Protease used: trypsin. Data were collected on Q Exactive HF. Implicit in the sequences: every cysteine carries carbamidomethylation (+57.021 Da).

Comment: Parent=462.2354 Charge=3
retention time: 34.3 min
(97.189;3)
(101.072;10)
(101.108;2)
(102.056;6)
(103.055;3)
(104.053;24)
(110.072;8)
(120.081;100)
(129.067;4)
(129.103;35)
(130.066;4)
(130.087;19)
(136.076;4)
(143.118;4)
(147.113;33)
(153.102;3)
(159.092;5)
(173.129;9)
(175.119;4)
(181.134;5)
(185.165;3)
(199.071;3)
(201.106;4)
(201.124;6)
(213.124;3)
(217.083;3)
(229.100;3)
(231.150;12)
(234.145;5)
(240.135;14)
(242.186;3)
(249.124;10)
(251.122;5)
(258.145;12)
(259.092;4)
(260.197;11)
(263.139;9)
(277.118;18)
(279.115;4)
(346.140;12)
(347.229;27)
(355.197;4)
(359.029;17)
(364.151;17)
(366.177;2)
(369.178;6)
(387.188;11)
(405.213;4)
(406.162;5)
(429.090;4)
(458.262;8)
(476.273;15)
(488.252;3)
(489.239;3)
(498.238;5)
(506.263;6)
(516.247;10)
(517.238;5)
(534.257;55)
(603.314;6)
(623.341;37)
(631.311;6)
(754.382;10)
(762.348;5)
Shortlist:
* KEEFPMFESLK | confident, 99%
PTMs: none
Chemical formula: C64H97N13O19S
Error: +7.2 ppm
Intensity explained: 81%
Cleavages seen: 9 of 10
Neutral mass: 1383.684 Da
Assigned peaks:
(97.189;3) [unknown]
(101.072;10) [unknown]
(101.108;2) [a1]
(102.056;6) [imm(E)]
(103.055;3) [unknown]
(104.053;24) [imm(M)]
(110.072;8) [unknown]
(120.081;100) [imm(F)]
(129.067;4) [unknown]
(129.103;35) [y1-H2O]
(130.066;4) [unknown]
(130.087;19) [y1-NH3]
(136.076;4) [unknown]
(143.118;4) [unknown]
(147.113;33) [y1]
(153.102;3) [unknown]
(159.092;5) [unknown]
(173.129;9) [internal SL-CO]
(175.119;4) [unknown]
(181.134;5) [unknown]
(185.165;3) [unknown]
(199.071;3) [internal ES-H2O]
(201.106;4) [internal PM-CO]
(201.124;6) [internal SL]
(213.124;3) [unknown]
(217.083;3) [internal ES]
(229.100;3) [internal PM]
(231.150;12) [unknown]
(234.145;5) [unknown]
(240.135;14) [b2-H2O]
(242.186;3) [y2-H2O]
(249.124;10) [internal EF-CO]
(251.122;5) [internal MF-CO]
(258.145;12) [b2]
(259.092;4) [internal EE]
(260.197;11) [y2]
(263.139;9) [unknown]
(277.118;18) [internal EF]
(279.115;4) [internal MF]
(346.140;12) [internal FES-H2O]
(347.229;27) [y3]
(355.197;4) [unknown]
(359.029;17) [unknown]
(364.151;17) [internal FES]
(366.177;2) [unknown]
(369.178;6) [b3-H2O]
(387.188;11) [b3]
(405.213;4) [unknown]
(406.162;5) [internal EEF]
(429.090;4) [unknown]
(458.262;8) [y4-H2O]
(476.273;15) [y4]
(488.252;3) [unknown]
(489.239;3) [unknown]
(498.238;5) [unknown]
(506.263;6) [a4]
(516.247;10) [b4-H2O]
(517.238;5) [unknown]
(534.257;55) [b4]
(603.314;6) [a5]
(623.341;37) [y5]
(631.311;6) [b5]
(754.382;10) [y6]
(762.348;5) [b6]